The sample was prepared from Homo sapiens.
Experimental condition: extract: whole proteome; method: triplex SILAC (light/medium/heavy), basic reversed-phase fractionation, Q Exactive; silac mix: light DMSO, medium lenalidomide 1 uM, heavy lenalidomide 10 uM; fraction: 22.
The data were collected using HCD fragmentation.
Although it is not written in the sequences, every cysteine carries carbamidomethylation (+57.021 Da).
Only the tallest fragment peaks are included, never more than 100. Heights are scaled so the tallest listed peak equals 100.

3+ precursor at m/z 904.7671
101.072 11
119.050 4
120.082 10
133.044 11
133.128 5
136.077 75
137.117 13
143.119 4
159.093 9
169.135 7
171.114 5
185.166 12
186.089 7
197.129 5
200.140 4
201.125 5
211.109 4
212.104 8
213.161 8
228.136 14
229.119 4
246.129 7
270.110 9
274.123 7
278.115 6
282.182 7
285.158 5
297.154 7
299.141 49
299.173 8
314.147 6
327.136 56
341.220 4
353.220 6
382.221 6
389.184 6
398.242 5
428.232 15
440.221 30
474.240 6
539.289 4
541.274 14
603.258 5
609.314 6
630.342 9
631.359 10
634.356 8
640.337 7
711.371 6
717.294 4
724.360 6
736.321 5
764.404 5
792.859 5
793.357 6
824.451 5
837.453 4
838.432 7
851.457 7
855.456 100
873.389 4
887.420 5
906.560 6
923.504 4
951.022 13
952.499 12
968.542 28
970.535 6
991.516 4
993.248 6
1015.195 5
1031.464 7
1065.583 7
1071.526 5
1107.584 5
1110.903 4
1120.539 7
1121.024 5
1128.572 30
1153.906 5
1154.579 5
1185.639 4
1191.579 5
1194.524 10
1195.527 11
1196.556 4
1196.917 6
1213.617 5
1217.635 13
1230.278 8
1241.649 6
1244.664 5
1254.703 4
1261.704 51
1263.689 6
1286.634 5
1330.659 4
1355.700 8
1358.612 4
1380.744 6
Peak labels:
  474.240 y4
  630.342 y5
  855.456 y7
  428.232 y7^2
  968.542 y8
  1128.572 y9
  1241.649 y10
  1355.700 y11
  270.110 b3
  603.258 b5
  1031.464 b9
  1194.524 b10
  736.321 b12^2
  792.859 b13^2
  838.432 y7-NH3
  382.221 int. PQR
  724.360 int. PQRPNM
  101.072 imm(Q)
  120.082 imm(F)
  133.044 imm(C(cam))
  136.077 imm(Y)
  159.093 imm(W)
  793.357 b13^2 13C
  1195.527 b10 13C
Top candidate: GPDFWNKDAYYNLCLPQRPNMI - very strong
Calculated mass: 2711.2625 Da; Precursor mass error: +6.3 ppm; Observed mass: 2711.279 Da